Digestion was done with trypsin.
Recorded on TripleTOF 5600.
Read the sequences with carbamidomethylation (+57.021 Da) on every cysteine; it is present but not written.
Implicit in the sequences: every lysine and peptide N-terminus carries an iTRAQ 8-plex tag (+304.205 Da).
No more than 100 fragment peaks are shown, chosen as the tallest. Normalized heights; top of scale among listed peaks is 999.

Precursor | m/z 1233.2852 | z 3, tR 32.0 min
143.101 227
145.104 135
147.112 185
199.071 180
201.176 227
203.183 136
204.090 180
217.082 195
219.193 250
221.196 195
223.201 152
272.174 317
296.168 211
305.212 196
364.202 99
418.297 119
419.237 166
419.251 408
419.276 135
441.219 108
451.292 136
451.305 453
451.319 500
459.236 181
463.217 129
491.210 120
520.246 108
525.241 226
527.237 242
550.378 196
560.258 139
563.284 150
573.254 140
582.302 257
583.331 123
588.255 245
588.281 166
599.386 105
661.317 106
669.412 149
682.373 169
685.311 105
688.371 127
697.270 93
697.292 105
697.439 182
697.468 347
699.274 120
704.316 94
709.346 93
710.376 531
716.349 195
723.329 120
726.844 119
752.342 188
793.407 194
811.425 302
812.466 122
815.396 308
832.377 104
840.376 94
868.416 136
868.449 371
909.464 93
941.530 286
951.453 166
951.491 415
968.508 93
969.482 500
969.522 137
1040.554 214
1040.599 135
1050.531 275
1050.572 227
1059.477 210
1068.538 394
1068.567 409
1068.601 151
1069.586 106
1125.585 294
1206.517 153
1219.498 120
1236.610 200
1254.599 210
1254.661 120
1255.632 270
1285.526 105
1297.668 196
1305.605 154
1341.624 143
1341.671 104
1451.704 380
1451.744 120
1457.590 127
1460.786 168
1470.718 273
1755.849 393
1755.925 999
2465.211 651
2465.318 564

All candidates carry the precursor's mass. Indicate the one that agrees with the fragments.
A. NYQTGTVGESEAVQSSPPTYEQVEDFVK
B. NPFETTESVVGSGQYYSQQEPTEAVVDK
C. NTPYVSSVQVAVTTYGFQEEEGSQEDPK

The answer is A. Per candidate, the matched b and y ions number 18 for A, 3 for B and 3 for C.

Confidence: very strong, 99%
Assigned peaks:
- y12, 1755.925
- b3, 710.376
- y1, 451.319
- b6, 969.482
- b6-H2O, 951.491
- b7, 1068.567
- b1, 419.251
- b5, 868.449
- y3, 697.468
- b4, 811.425
- b8, 1125.585
- y5, 941.530
- b11, 1470.718
- b7-H2O, 1050.572
- b9-H2O, 1236.610
- intact tag, 305.212
- y2, 550.378
- y8, 1297.668
- b4-H2O, 793.407
- a3, 682.373
- y9, 1460.786
- y6, 1040.599
- y4, 812.466
- b10, 1341.671